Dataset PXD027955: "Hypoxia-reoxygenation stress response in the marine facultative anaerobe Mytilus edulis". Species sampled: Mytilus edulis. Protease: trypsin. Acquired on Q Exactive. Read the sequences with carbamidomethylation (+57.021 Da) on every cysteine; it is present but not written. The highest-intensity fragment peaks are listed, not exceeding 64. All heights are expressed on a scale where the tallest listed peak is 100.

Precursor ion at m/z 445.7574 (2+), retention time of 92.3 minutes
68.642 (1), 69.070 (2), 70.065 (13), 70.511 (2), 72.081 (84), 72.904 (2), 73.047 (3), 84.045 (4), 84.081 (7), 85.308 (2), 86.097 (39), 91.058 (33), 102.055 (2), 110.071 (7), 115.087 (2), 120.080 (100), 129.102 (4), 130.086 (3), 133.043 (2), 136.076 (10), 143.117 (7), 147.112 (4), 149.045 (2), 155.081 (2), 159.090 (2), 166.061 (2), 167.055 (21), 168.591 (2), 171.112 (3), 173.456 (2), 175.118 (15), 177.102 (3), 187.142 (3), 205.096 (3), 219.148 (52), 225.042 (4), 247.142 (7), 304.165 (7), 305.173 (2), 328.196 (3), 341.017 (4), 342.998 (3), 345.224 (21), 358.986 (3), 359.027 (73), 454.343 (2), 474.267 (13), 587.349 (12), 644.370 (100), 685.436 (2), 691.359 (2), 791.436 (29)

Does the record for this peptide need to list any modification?
Negative.

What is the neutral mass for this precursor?
889.500 Da, which is the difference m/z − 1.00728 multiplied by 2.

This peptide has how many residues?
8 residues in total.

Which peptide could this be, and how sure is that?
#1 VFGLEGLR | 0.99

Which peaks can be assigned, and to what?
72.081 imm V; 84.045 imm E-H2O; 86.097 imm L/I; 102.055 imm E; 120.080 imm F; 143.117 int(GL-CO); 171.112 int(GL); 175.118 y_1; 177.102 int(FG-CO); 205.096 int(FG); 219.148 a_2; 247.142 b_2; 304.165 b_3; 328.196 y_3-NH3; 345.224 y_3; 474.267 y_4; 587.349 y_5; 644.370 y_6; 791.436 y_7

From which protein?
BetA (MEDL_5264, A0A8S3Q1Y0), residues 813 to 820.

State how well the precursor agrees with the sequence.
Using the theoretical m/z of 445.7584, one obtains an error of -2.1 ppm.

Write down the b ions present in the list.
b2 and b3.

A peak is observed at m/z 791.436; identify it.
The signal at m/z 791.436 corresponds to y_7, namely the last 7 residues (FGLEGLR), charge 1+.